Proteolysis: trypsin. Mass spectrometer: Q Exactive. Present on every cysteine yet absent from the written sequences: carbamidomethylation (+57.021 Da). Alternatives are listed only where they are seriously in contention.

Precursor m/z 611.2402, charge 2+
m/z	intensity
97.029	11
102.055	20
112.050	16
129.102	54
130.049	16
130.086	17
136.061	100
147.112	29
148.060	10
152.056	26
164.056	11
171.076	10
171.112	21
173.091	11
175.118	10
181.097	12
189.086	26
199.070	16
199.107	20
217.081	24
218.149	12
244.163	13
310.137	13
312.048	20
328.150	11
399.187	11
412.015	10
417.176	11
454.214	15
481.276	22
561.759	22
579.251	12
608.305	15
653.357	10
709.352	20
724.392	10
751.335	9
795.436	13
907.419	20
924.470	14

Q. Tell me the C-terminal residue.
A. Lysine, symbol K.

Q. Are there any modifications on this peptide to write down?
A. Modified: yes (phosphorylation on S3).

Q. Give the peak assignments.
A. 102.06 is immonium E; 129.10 is y1-H2O; 130.09 is y1-NH3; 147.11 is y1; 189.09 is a2; 199.07 is b2-H2O; 217.08 is b2; 218.15 is y2; 454.21 is y9-H3PO4 2+; 608.31 is y6; 709.35 is y7; 907.42 is y9-H3PO4

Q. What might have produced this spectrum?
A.
#1 SES(+79.97)ETSTMAAK (95%)

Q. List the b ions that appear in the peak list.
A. b2.

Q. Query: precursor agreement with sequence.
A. Error in ppm: +2.2 (calculated m/z 611.2389).

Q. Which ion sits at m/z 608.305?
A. The ion y6 gives the peak at m/z 608.305; it corresponds to the last 6 residues (STMAAK), charge 1+.